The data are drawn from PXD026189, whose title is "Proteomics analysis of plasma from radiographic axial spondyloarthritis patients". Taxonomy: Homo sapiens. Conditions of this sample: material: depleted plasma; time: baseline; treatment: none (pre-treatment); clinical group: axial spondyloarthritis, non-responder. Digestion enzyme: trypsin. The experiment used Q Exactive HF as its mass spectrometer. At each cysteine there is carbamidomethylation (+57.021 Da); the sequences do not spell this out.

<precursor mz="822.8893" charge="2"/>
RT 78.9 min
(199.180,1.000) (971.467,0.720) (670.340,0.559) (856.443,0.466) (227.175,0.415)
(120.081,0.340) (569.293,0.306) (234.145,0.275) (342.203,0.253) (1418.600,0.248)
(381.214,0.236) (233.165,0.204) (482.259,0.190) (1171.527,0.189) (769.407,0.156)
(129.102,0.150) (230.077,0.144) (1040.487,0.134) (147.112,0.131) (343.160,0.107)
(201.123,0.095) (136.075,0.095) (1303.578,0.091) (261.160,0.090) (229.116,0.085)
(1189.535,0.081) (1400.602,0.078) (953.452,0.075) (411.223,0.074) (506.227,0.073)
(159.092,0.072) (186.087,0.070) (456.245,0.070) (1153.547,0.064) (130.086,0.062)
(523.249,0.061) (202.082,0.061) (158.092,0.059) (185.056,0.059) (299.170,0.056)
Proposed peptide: LLDNW[Dioxidation]DSVTSTFSK
P(correct): 0.90
PTMs: dioxidation on W5 | Calculated monoisotopic mass: 1643.7679 Da | Matched intensity: 86% | Cleavages seen: 12 of 13 | Source protein: Apolipoprotein A-I (APOA1, P02647) | Position in protein: 70-83
Matched peaks: 199.180: a2; 971.467: y9; 670.340: y6; 856.443: y8; 227.175: b2; 120.081: immonium F; 569.293: y5; 234.145: y2; 342.203: b3; 1418.600: y12; 381.214: y3; 482.259: y4; 1171.527: y10-H2O; 769.407: y7; 129.102: y1-H2O; 230.077: internal DN; 147.112: y1; 343.160: internal LDN; 201.123: internal VT; 1303.578: y11; 229.116: internal LD; 1189.535: y10; 1400.602: y12-H2O; 953.452: y9-H2O; 159.092: immonium W; 456.245: b4; 130.086: y1-NH3; 202.082: internal DN-CO